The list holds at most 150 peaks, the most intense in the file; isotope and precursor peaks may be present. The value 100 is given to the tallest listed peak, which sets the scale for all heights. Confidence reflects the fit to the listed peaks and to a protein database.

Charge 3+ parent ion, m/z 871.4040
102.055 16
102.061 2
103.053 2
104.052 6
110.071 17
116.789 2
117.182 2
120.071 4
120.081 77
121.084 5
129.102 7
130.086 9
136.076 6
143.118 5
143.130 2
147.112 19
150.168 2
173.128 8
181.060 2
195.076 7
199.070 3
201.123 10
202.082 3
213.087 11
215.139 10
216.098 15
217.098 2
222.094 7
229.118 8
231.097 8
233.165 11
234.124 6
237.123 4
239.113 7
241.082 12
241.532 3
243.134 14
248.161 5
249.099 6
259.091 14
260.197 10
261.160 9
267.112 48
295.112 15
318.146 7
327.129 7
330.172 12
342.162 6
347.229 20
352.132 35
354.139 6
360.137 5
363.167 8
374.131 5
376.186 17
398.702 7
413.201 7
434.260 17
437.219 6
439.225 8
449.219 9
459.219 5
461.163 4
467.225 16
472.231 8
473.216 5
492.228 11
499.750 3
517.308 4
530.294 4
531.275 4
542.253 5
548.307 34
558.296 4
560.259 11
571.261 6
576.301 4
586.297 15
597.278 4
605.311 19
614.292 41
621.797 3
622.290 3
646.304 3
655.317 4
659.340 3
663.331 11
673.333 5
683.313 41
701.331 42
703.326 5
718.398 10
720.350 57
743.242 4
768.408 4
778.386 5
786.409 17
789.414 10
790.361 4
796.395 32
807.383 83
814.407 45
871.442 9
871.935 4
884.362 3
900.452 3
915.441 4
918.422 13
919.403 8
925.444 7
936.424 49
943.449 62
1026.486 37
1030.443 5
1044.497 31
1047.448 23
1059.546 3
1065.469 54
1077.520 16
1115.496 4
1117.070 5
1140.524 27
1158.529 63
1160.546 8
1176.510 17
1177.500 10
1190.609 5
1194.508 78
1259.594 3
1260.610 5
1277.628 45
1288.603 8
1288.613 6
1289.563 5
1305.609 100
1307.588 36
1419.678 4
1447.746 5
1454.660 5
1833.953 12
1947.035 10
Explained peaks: 102.055 (E immonium); 110.071 (H immonium); 120.081 (F immonium); 121.084 (F immonium iso1); 129.102 (y1-H2O); 130.086 (y1-NH3); 147.112 (y1); 173.128 (internal SL-CO); 201.123 (internal SL); 202.082 (internal NS); 213.087 (internal ET-H2O); 215.139 (internal LE-CO); 216.098 (internal TN); 231.097 (internal ET); 233.165 (internal LF-CO); 239.113 (a2); 241.082 (internal EE-H2O); 243.134 (internal LE); 249.099 (b2-H2O); 259.091 (internal EE); 260.197 (y2); 261.160 (internal LF); 267.112 (b2); 342.162 (b6-H2O(2+)); 347.229 (y3); 354.139 (b3); 363.167 (internal TNF); 374.131 (internal SGDN); 398.702 (b7-H2O(2+)); 434.260 (y4); 467.225 (b4); 472.231 (b8(2+)); 530.294 (y5-H2O); 531.275 (y5-NH3); 548.307 (y5); 571.261 (b10-NH3(2+)); 586.297 (a5); 614.292 (b5); 646.304 (y6-NH3); 663.331 (y6); 683.313 (b6-H2O); 703.326 (y7-NH3); 720.350 (y7); 786.409 (a7); 790.361 (y8-NH3); 796.395 (b7-H2O); 807.383 (y8); 814.407 (b7); 918.422 (y9-H2O); 919.403 (y9-NH3); 925.444 (b8-H2O); 936.424 (y9); 943.449 (b8); 1026.486 (b9-H2O); 1044.497 (b9); 1047.448 (y10-H2O); 1065.469 (y10); 1140.524 (b10-H2O); 1158.529 (b10); 1194.508 (y11); 1305.609 (b11); 1307.588 (y12); 1454.660 (y13)
Top hit: HESLFSLETNFLEEESGDNSSLK 0.99
Modifications: none
Intensity explained: 71%
Bond coverage: 20 of 22
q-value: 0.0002

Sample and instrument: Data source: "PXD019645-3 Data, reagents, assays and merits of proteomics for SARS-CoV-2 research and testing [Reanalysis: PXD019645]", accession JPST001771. Sample conditions: material: cells. Protein cleavage by trypsin. The instrument used was Orbitrap Fusion Lumos.